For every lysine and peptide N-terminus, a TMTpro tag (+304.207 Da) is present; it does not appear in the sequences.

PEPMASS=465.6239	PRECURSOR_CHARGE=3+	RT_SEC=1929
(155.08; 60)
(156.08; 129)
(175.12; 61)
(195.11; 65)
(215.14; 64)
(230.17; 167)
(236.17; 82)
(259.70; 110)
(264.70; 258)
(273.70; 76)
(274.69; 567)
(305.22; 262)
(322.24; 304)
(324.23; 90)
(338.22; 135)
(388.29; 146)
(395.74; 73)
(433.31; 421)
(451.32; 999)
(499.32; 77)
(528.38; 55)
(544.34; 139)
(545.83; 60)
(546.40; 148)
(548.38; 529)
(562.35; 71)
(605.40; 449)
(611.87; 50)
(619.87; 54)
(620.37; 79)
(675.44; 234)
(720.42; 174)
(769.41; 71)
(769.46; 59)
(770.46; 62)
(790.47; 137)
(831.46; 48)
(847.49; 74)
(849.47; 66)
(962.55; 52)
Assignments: 451.32 is y1 +K; 548.38 is y2 +P; 274.69 is y2²⁺; 605.40 is y3 +G; 720.42 is y4 +D; 675.44 is b4; 790.47 is b5 +D; 847.49 is b6 +G; 433.31 is y1-H2O; 155.08 is internal-GP; 305.22 is tag ion
Rank 1: SLLGDGPK
Match probability: 55%
Other candidates: SLLGDPGK [20%]; other [25%]
These differ by one swap of neighbours.
Measured neutral mass: 1393.850 Da

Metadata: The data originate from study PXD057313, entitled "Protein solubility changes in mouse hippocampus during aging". The biological source of the sample is Mus musculus. Sample details: run type: fraction series; material: hippocampus; fraction: 40. Proteins were proteolysed with trypsin. Instrument: Orbitrap Exploris 480 (fragmentation by HCD).